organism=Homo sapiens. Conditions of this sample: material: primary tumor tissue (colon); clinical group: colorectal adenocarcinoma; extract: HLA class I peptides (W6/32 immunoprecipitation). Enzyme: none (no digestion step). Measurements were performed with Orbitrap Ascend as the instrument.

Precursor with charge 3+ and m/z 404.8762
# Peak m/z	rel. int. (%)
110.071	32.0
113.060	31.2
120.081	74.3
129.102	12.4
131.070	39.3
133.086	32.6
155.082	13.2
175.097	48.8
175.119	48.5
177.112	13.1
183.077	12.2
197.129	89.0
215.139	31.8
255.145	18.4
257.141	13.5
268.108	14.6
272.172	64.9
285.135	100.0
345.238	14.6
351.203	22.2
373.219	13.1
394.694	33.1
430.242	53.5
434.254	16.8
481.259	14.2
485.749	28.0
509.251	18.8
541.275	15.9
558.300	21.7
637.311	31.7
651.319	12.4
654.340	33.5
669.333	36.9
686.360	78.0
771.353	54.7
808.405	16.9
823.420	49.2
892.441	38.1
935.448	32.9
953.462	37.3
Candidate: ELFHQQGTPR (prob. 99%)
Modified residues: none
Chemical formula: C53H81N17O16
Backbone bonds with an ion: 8 of 9
Protein match: Lamin-B1 (LMNB1, P20700)
Residues: 568-577
Organism: Homo sapiens
Observed mass: 1211.607 Da
Assignments:
175.119 y(1)
272.172 y(2)
373.219 y(3)
430.242 y(4)
558.300 y(5)
686.360 y(6)
823.420 y(7)
485.749 y(8)(2+)
255.145 y(2)-17
541.275 y(5)-17
669.333 y(6)-17
953.462 y(8)-17
509.251 b(4)-18
637.311 b(5)-18
215.139 a(2)
257.141 internal FH-28
285.135 internal FH
110.071 imm H
120.081 imm F